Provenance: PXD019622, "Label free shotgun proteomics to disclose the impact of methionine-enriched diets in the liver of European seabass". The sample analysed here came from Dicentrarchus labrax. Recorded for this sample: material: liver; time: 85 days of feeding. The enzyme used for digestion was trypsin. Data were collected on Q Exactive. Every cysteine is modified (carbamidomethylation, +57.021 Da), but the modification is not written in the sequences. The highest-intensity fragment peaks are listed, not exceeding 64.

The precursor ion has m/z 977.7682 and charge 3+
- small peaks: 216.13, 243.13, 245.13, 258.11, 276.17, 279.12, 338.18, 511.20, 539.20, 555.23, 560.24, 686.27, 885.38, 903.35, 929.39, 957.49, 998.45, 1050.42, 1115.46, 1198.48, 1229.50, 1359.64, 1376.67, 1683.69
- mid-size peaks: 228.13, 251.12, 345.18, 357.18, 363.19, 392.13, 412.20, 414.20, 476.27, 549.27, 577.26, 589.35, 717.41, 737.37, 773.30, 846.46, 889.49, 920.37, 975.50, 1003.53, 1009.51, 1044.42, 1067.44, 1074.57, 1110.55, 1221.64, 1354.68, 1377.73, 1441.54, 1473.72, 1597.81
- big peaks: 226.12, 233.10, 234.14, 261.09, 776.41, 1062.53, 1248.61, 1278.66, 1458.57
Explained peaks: 234.14 y2, 363.19 y3, 476.27 y4, 589.35 y5, 717.41 y6, 846.46 y7, 975.50 y8, 1062.53 y9, 1248.61 y10, 1376.67 y11, 1473.72 y12, 737.37 y12^2, 261.09 b2, 392.13 b3, 539.20 b4, 686.27 b5, 929.39 b7, 1044.42 b8, 1115.46 b9, 1229.50 b10, 1458.57 b12, 1683.69 b14, 216.13 y2-H2O, 345.18 y3-H2O, 957.49 y8-H2O, 1359.64 y11-NH3, 1441.54 b12-NH3, 233.10 a2, 511.20 a4, 226.12 internal PQ, 243.13 internal LE, 251.12 internal MF-CO, 258.11 internal EQ, 276.17 internal FK, 279.12 internal MF, 412.20 internal PQW, 555.23 internal EMFF
Putative peptide: MEMFFKDDANNDPQWSEEQLLESK
Estimated probability: 99%
Calculated monoisotopic mass: 2930.2739 Da
Share of listed intensity explained: 64%
Cleavages seen: 19 of 23
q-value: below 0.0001
Precursor neutral mass: 2930.283 Da
Residues whose order the peaks leave open: M1-E2, K6-D7, N11-D12, S23-K24
Looks chimeric with: NLEGYVGFANLPNQVYR [z=2] - 228.13 b2, 338.18 y2, 357.18 b3, 414.20 b4, 577.26 b5, 776.41 y6, 889.49 y7, 1003.53 y8, 1074.57 y9, 1221.64 y10, 1278.66 y11, 1377.73 y12, 1597.81 y14